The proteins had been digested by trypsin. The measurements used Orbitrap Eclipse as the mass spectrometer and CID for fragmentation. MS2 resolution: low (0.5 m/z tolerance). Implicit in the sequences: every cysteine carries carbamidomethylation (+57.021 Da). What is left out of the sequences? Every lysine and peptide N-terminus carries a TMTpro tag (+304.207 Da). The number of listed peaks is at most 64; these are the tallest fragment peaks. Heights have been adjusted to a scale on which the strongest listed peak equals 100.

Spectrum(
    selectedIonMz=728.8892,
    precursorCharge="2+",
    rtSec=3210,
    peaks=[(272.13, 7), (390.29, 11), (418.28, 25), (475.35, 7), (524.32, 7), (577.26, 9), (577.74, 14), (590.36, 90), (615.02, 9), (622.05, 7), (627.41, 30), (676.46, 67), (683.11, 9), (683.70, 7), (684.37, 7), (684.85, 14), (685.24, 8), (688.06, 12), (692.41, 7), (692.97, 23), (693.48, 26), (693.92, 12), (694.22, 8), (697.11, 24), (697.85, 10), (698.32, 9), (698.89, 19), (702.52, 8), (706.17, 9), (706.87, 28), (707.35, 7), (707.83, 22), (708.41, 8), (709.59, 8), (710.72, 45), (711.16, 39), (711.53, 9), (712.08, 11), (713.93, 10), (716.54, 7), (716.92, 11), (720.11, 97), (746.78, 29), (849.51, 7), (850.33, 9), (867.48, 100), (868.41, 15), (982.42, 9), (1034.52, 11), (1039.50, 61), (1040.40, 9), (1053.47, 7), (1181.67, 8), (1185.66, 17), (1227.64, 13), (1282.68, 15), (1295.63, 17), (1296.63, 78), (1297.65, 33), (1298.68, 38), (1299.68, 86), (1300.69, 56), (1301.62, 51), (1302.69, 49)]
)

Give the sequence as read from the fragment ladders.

In neutral form, the 2+ precursor at m/z 728.8892 has a mass of 1455.764 Da.

Here is the y series, read from the C-terminus and starting from water plus a proton (19.018):
y 524.32: +505.30 = unidentified residues
y 867.48: +343.16 = unidentified residues
y 982.42: +114.94 = D
y 1039.50: +57.08 = G
What remains between the final y ion and the whole peptide (MH+)? 417.27 = L/I with the terminal +304.21

From the N-terminus, the b series, with one proton (1.007) as its origin:
b1 418.28: +417.27 = L/I with the terminal +304.21
b2 475.35: +57.07 = G
b3 590.36: +115.01 = D
b 1034.52: +444.16 = unidentified residues
b 1181.67: +147.15 = F
b 1282.68: +101.01 = T
Final b -> MH+ less water: 156.08 = R

Across the two ladders, b 1034.52 to the complement of y 524.32: 101.06 = T

These singly charged ions give only part of the sequence: LGD[343.16]TFTR. Any L could be I.

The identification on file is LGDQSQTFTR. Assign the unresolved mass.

The gap of 343.16 is QSQ, calculated 343.149.
Peptide mass: 1455.764 Da (calculated).

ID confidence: firm, 99%
Peak annotations: 390.29 a(1)+, 418.28 b(1)+, 475.35 b(2)+, 524.32 y(4)+, 590.36 b(3)+, 720.11 precursor-H2O++, 849.51 y(7)-H2O+, 850.33 y(7)-NH3+, 867.48 y(7)+, 868.41 y(7)+ 13C, 982.42 y(8)+, 1034.52 b(7)+, 1039.50 y(9)+, 1040.40 y(9)+ 13C, 1181.67 b(8)+, 1282.68 b(9)+